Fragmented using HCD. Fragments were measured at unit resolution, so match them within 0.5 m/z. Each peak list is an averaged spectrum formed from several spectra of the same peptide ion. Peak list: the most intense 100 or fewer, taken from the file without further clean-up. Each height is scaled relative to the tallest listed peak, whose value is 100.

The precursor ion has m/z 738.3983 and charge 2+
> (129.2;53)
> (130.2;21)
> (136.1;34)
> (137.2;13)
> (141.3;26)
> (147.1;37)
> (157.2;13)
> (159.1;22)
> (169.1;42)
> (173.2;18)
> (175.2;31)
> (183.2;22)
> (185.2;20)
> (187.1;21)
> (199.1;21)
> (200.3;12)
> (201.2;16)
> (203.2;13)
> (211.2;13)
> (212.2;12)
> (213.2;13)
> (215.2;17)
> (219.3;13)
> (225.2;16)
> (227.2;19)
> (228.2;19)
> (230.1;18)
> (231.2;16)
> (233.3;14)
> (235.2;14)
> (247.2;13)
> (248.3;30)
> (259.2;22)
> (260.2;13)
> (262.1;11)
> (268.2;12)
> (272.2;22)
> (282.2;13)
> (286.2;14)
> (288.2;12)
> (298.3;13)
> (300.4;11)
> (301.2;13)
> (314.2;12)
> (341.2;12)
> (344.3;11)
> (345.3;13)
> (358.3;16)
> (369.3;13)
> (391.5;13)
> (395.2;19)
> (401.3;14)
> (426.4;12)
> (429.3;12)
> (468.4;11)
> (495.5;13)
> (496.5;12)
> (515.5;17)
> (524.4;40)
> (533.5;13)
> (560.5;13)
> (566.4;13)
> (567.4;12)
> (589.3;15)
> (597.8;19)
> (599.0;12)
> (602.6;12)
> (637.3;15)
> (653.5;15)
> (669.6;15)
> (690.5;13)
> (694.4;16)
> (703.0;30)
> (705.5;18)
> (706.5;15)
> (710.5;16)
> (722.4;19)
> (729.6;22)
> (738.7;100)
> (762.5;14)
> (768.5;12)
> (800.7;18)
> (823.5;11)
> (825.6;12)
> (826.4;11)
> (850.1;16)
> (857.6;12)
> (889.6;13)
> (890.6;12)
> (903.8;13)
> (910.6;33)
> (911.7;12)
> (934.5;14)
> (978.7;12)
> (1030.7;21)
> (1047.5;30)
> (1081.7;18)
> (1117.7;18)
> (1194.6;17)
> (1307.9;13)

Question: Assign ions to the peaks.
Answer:
| m/z | ion |
|---|---|
| 147.1 | y1 |
| 248.3 | y2 |
| 395.2 | y3 |
| 524.4 | y4 |
| 710.5 | y6 |
| 823.5 | y7 |
| 910.6 | y8 |
| 1047.5 | y9 |
| 1194.6 | y10 |
| 597.8 | y10 2+ |
| 1307.9 | y11 |
| 703.0 | y12 2+ |
| 169.1 | b2 |
| 282.2 | b3 |
| 429.3 | b4 |
| 566.4 | b5 |
| 653.5 | b6 |
| 1081.7 | b10 |
| 129.2 | y1-H2O |
| 934.5 | b9-H2O |
| 141.3 | a2 |
| 401.3 | a4 |
| 729.6 | precursor-H2O 2+ |
| 911.7 | y8 isotope |

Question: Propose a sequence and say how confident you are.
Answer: APLFHSLSVEFTK
Estimated confidence: 0.99
Next best: none found

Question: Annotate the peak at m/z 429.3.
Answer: The identity of the m/z 429.3 peak is b4: the first 4 residues (APLF), charge 1+.

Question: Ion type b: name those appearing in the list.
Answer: b2, b3, b4, b5, b6 and b10.

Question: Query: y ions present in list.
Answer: y1, y2, y3, y4, y6, y7, y8, y9, y10, y11 and y12.